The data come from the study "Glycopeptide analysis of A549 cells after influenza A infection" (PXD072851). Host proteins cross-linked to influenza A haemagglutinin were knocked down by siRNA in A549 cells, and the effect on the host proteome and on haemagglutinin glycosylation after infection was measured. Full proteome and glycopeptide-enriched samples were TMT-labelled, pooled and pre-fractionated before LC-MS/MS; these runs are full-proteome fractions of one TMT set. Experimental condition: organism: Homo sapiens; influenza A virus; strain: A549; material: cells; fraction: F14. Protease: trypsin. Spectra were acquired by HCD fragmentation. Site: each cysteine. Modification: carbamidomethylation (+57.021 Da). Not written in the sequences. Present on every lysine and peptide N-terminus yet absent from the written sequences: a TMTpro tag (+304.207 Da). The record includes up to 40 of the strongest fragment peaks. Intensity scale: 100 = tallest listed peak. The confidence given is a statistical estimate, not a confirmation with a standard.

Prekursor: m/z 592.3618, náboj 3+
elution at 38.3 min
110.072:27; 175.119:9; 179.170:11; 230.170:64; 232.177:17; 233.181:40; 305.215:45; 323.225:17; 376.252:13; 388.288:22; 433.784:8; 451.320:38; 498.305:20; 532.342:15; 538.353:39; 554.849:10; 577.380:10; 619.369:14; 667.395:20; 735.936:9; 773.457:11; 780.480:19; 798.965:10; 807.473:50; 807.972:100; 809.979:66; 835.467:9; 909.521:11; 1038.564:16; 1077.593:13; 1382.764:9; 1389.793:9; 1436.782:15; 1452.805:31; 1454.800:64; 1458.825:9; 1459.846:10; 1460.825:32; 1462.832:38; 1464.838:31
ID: KEELESK [0.99]
Modifications: only the fixed ones
Chemical formula: C60[13C]21H138N12[15N]6O24
Calculated mass: 1774.0658 Da
Mass error: -1.3 ppm
From protein: Calmodulin-regulated spectrin-associated protein 2 (CAMSAP2, Q08AD1)
Residues: 1052-1058
Protein's organism: Homo sapiens
Measured neutral mass: 1774.064 Da
Fragment annotation:
110.072:27 "unknown"; 175.119:9 "unknown"; 179.170:11 "unknown"; 230.170:64 "unknown"; 232.177:17 "unknown"; 233.181:40 "unknown"; 305.215:45 "whole tag"; 323.225:17 "unknown"; 376.252:13 "unknown"; 388.288:22 "unknown"; 433.784:8 "b2 2+"; 451.320:38 "y1"; 498.305:20 "b3 2+"; 532.342:15 "unknown"; 538.353:39 "y2"; 554.849:10 "b4 2+"; 577.380:10 "unknown"; 619.369:14 "b5 2+"; 667.395:20 "y3"; 735.936:9 "unknown"; 773.457:11 "unknown"; 780.480:19 "y4"; 798.965:10 "unknown"; 807.473:50 "unknown"; 807.972:100 "unknown"; 809.979:66 "unknown"; 835.467:9 "unknown"; 909.521:11 "y5"; 1038.564:16 "y6"; 1077.593:13 "unknown"; 1382.764:9 "unknown"; 1389.793:9 "unknown"; 1436.782:15 "unknown"; 1452.805:31 "unknown"; 1454.800:64 "unknown"; 1458.825:9 "unknown"; 1459.846:10 "unknown"; 1460.825:32 "unknown"; 1462.832:38 "unknown"; 1464.838:31 "unknown"